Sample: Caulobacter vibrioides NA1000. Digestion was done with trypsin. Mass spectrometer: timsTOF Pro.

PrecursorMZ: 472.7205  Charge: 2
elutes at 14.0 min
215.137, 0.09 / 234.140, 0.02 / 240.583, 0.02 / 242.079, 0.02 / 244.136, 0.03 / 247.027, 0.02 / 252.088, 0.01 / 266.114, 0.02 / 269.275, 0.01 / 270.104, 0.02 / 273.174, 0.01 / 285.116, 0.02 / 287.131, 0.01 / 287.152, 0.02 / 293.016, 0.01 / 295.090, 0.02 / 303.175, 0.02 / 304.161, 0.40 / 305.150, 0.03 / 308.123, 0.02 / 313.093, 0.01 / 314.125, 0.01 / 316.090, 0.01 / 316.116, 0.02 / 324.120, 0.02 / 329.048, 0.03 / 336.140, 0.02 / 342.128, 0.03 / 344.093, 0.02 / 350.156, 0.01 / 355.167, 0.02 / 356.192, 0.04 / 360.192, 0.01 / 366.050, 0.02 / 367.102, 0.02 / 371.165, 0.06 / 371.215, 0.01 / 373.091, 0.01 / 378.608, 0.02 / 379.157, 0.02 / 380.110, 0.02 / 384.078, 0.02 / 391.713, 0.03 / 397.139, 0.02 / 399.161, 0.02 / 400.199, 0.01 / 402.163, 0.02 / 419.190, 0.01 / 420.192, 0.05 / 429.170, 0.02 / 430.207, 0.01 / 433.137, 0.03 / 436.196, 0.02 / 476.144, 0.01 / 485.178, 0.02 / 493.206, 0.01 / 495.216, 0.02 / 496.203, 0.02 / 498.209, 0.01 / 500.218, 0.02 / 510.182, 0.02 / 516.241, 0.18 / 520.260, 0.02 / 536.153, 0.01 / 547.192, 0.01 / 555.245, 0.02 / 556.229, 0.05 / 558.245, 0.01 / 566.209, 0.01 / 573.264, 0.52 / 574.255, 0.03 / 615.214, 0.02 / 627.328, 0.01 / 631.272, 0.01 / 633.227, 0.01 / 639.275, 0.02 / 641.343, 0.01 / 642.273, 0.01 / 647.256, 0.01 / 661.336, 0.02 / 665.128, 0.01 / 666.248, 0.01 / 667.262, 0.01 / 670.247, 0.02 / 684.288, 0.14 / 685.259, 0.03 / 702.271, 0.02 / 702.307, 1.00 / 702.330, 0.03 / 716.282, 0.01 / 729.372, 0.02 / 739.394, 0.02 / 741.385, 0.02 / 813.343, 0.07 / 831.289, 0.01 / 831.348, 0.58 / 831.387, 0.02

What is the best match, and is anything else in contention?
IEEGPDER
Confidence: 99%

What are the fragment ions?
304.161: y2, 419.190: y3, 516.241: y4, 573.264: y5, 702.307: y6, 831.348: y7, 402.163: y3-NH3, 684.288: y6-H2O, 813.343: y7-H2O, 215.137: a2, 316.116: int. EEG, 324.120: int. PDE-H2O, 342.128: int. PDE

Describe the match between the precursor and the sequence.
Theoretical m/z = 472.7196, thus error = +1.9 ppm.

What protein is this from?
Cation/multidrug efflux pump, AcrB family (acrB3, A0A0H3C7I8), residues 262 to 269.

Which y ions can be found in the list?
y2, y3, y4, y5, y6 and y7.